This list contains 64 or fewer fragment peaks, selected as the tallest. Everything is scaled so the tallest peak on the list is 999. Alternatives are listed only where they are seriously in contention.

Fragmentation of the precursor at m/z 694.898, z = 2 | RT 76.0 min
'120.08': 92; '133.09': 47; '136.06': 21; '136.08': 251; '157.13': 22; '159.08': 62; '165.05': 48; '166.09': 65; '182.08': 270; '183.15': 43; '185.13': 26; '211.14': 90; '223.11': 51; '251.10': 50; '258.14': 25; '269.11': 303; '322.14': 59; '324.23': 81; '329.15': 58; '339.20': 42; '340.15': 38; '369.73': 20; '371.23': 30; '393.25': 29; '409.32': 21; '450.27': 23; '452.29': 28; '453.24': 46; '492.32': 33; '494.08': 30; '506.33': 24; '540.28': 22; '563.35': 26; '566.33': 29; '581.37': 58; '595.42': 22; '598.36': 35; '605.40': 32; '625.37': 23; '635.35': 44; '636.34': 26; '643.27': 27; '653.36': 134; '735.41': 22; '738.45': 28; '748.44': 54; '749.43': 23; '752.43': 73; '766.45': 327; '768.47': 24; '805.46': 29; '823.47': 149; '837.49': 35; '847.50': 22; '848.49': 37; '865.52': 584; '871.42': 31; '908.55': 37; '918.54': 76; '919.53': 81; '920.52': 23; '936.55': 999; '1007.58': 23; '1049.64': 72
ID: LPAGINSIVAIASY
Match confidence: firm, 99%
Elemental formula: C64H105N15O19
Theoretical neutral mass: 1387.7711 Da
From protein: DNA-directed RNA polymerase II subunit RPB2 (POLR2B, P30876)
Taxon: Homo sapiens
Precursor neutral mass: 1387.781 Da
What each peak is:
'120.08': 92 <unknown>; '133.09': 47 <unknown>; '136.06': 21 <unknown>; '136.08': 251 <immonium Y>; '157.13': 22 <internal AI-CO>; '159.08': 62 <internal AS>; '165.05': 48 <unknown>; '166.09': 65 <unknown>; '182.08': 270 <y1>; '183.15': 43 <a2>; '185.13': 26 <internal AI>; '211.14': 90 <b2>; '223.11': 51 <unknown>; '251.10': 50 <y2-H2O>; '258.14': 25 <unknown>; '269.11': 303 <y2>; '322.14': 59 <y3-H2O>; '324.23': 81 <unknown>; '329.15': 58 <unknown>; '339.20': 42 <b4>; '340.15': 38 <y3>; '369.73': 20 <unknown>; '371.23': 30 <internal SIVA>; '393.25': 29 <unknown>; '409.32': 21 <unknown>; '450.27': 23 <unknown>; '452.29': 28 <b5>; '453.24': 46 <internal PAGIN>; '492.32': 33 <unknown>; '494.08': 30 <unknown>; '506.33': 24 <unknown>; '540.28': 22 <internal PAGINS>; '563.35': 26 <unknown>; '566.33': 29 <b6>; '581.37': 58 <unknown>; '595.42': 22 <unknown>; '598.36': 35 <unknown>; '605.40': 32 <unknown>; '625.37': 23 <a7>; '635.35': 44 <b7-H2O>; '636.34': 26 <b7-NH3>; '643.27': 27 <unknown>; '653.36': 134 <b7>; '735.41': 22 <unknown>; '738.45': 28 <a8>; '748.44': 54 <b8-H2O>; '749.43': 23 <b8-NH3>; '752.43': 73 <unknown>; '766.45': 327 <b8>; '768.47': 24 <unknown>; '805.46': 29 <unknown>; '823.47': 149 <y8>; '837.49': 35 <unknown>; '847.50': 22 <b9-H2O>; '848.49': 37 <b9-NH3>; '865.52': 584 <b9>; '871.42': 31 <unknown>; '908.55': 37 <unknown>; '918.54': 76 <b10-H2O>; '919.53': 81 <b10-NH3>; '920.52': 23 <unknown>; '936.55': 999 <b10>; '1007.58': 23 <unknown>; '1049.64': 72 <b11>

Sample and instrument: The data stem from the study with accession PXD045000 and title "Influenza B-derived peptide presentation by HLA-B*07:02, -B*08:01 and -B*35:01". The material is from Homo sapiens. Sample conditions: strain: C1R.B*35:01; material: B-lymphoblastoid cells; genotype: transfected with HLA-B*35:01; treatment: uninfected; extract: HLA class I peptides immunopurified with W6/32 antibody; fraction: pool 1. The peptides were analyzed without enzymatic digestion. Which instrument? Q Exactive.